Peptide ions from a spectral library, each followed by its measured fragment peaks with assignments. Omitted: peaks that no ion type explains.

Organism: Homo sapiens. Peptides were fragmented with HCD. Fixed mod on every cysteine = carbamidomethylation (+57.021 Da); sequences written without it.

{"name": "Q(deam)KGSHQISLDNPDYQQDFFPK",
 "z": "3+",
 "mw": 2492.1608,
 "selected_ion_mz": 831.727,
 "mass_to_charge": [173.129, 185.092, 201.124, 213.087, 226.155, 230.076, 240.135, 244.093, 244.166, 292.127, 327.128, 329.181, 376.151, 391.235, 410.176, 425.217, 504.205, 538.301, 539.254, 548.273, 596.290, 605.296, 632.267, 634.286, 642.799, 649.307, 653.337, 667.319, 702.830, 711.342, 747.294, 752.406, 762.391, 763.381, 764.370, 780.398, 781.391, 792.866, 849.412, 867.432, 891.433, 892.427, 909.444, 962.504, 980.506, 1072.509, 1077.542, 1095.549, 1170.511, 1187.543, 1192.578, 1209.590, 1266.574, 1284.588, 1398.621, 1404.640, 1421.662],
 "i": [12, 4, 17, 32, 14, 4, 12, 33, 100, 4, 5, 14, 13, 36, 10, 5, 16, 22, 22, 11, 10, 19, 4, 11, 59, 17, 23, 22, 12, 17, 14, 5, 25, 15, 12, 27, 50, 5, 16, 13, 4, 21, 44, 6, 8, 57, 16, 32, 4, 31, 25, 45, 5, 62, 10, 4, 5],
 "assignment": ["internal-IS-CO", "internal-PD-CO", "internal-IS", "internal-PD", "y_2-H2O", "internal-DN", "b_2-H2O", "internal-QD", "y_2", "internal-YQ", "internal-DNP", "internal-QIS", "internal-PDY", "y_3", "internal-GSHQ", "b_8-H2O 2+", "internal-PDYQ", "y_4", "b_5", "b_10 2+", "b_11-H2O 2+", "b_11 2+", "internal-PDYQQ", "y_10-NH3 2+", "y_10 2+", "b_6-H2O", "y_5", "b_6", "b_13-NH3 2+", "b_13 2+", "internal-PDYQQD", "a_7", "b_7-H2O", "b_7-NH3", "y_6-NH3", "b_7", "y_6", "b_14 2+", "b_8-H2O", "b_8", "y_7-H2O", "y_7-NH3", "y_7", "b_9-H2O", "b_9", "y_8", "b_10-H2O", "b_10", "y_9-NH3", "y_9", "b_11-NH3", "b_11", "y_10-H2O", "y_10", "y_11", "b_13-NH3", "b_13"]}
Probability: 0.99

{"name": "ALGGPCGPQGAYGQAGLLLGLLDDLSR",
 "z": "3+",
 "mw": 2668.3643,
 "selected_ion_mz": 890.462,
 "mass_to_charge": [101.071, 136.076, 175.118, 186.087, 242.149, 257.125, 284.197, 349.149, 375.237, 490.260, 556.260, 605.284, 718.373, 831.449, 888.475, 966.446, 1001.558, 1114.631, 1129.500, 1442.645],
 "i": [4, 32, 10, 7, 5, 5, 7, 5, 12, 27, 9, 31, 32, 26, 100, 20, 53, 28, 7, 9],
 "assignment": ["imm. Q", "imm. Y", "y_1", "internal-QG", "b_3", "internal-QGA", "internal-GLL", "internal-YGQ", "y_3", "y_4", "b_6", "y_5", "y_6", "y_7", "y_8", "b_11", "y_9", "y_10", "b_12", "b_16"]}
Probability: 0.99

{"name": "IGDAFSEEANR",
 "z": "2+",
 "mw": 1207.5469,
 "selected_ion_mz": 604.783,
 "mass_to_charge": [120.082, 143.118, 171.113, 175.120, 187.072, 191.118, 219.113, 244.094, 286.141, 289.162, 329.183, 334.141, 357.178, 360.200, 391.163, 426.696, 476.254, 489.244, 504.246, 511.217, 519.729, 539.234, 548.240, 573.268, 591.277, 595.779, 618.286, 687.303, 705.319, 834.376, 852.388, 923.425, 1038.450, 1077.464, 1095.474],
 "i": [5, 4, 15, 5, 3, 1, 2, 8, 37, 6, 16, 1, 22, 13, 15, 4, 13, 15, 15, 1, 1, 1, 3, 2, 2, 14, 22, 3, 100, 3, 69, 19, 20, 2, 40],
 "assignment": ["imm. F", "a_2", "b_2", "y_1", "internal-DA", "internal-AF-CO", "internal-AF", "internal-GDA", "b_3", "y_2", "a_4", "internal-DAF", "b_4", "y_3", "internal-GDAF", "y_7 2+", "a_5", "y_4", "b_5", "y_9-NH3 2+", "y_9 2+", "y_10-H2O 2+", "y_10 2+", "b_6-H2O", "b_6", "p-H2O 2+", "y_5", "y_6-H2O", "y_6", "y_7-H2O", "y_7", "y_8", "y_9", "y_10-H2O", "y_10"]}
Probability: 0.99

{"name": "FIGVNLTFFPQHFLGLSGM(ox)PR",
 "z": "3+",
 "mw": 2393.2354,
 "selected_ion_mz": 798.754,
 "mass_to_charge": [101.071, 104.053, 110.072, 120.081, 129.102, 157.097, 173.129, 175.120, 200.139, 201.124, 226.119, 228.134, 233.165, 261.160, 271.140, 272.171, 318.181, 384.224, 389.254, 417.249, 514.265, 531.292, 563.258, 565.794, 646.351, 669.367, 676.342, 678.347, 733.367, 751.882, 782.451, 793.414, 825.418, 825.918, 843.946, 846.450, 875.941, 900.484, 929.525, 932.481, 932.983, 957.510, 958.008, 989.504, 993.522, 1035.556, 1036.053, 1039.561, 1059.038, 1067.552, 1130.579, 1291.695, 1355.686],
 "i": [5, 9, 12, 84, 22, 6, 4, 5, 5, 4, 7, 7, 100, 34, 11, 5, 35, 6, 17, 4, 4, 4, 6, 7, 7, 6, 4, 27, 18, 17, 6, 5, 12, 14, 7, 16, 28, 5, 5, 10, 15, 6, 10, 28, 12, 9, 16, 7, 7, 38, 9, 11, 22],
 "assignment": ["imm. Q", "imm. M", "imm. H", "imm. F", "internal-GV-CO", "internal-GV", "internal-LS-CO", "y_1", "internal-NL-CO", "internal-LS", "internal-PQ", "internal-NL", "a_2", "b_2", "internal-GVN", "y_2", "b_3", "internal-IGVN", "a_4", "b_4", "b_5-NH3", "b_5", "y_5", "y_10 2+", "y_12-CH4SO 2+", "y_7-CH4SO", "y_6", "y_12 2+", "y_7", "y_13 2+", "y_8-CH4SO", "y_14-CH4SO 2+", "y_14 2+", "y_14 2+ M+1", "y_15-CH4SO 2+", "y_8", "y_15 2+", "y_16-CH4SO 2+", "y_9-CH4SO", "y_16 2+", "y_16 2+ M+1", "y_17-CH4SO 2+", "y_17-CH4SO 2+ M+1", "y_17 2+", "y_9", "y_19-CH4SO 2+", "y_19-CH4SO 2+ M+1", "b_9", "y_19-NH3 2+", "y_19 2+", "y_10", "y_12-CH4SO", "y_12"]}
Probability: 0.99

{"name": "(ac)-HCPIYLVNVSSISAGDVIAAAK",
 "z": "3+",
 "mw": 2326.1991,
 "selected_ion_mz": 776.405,
 "mass_to_charge": [129.102, 130.086, 147.112, 201.123, 214.118, 218.149, 270.144, 272.123, 288.156, 289.186, 327.203, 331.125, 343.159, 360.223, 413.698, 463.234, 473.307, 520.254, 569.787, 572.375, 713.304, 744.423, 815.460, 826.390, 902.491, 903.494, 925.457, 1015.581, 1039.501, 1102.614, 1138.571, 1189.641, 1294.630],
 "i": [8, 4, 9, 10, 25, 14, 10, 5, 5, 19, 4, 7, 7, 36, 6, 4, 20, 11, 10, 14, 19, 67, 38, 24, 88, 100, 19, 11, 26, 11, 9, 15, 9],
 "assignment": ["y_1-H2O", "y_1-NH3", "y_1", "y_2-NH3", "internal-AAA", "y_2", "internal-SSI-H2O", "internal-GDV", "internal-SSI", "y_3", "internal-LVN", "internal-SAGD", "internal-AGDV", "y_4", "b_6 2+", "b_7 2+", "y_5", "b_8 2+", "b_9 2+", "y_6", "b_5", "y_8", "y_9", "b_6", "y_10", "y_10 M+1", "b_7", "y_11", "b_8", "y_12", "b_9", "y_13", "b_11-H2O"]}
Probability: 0.99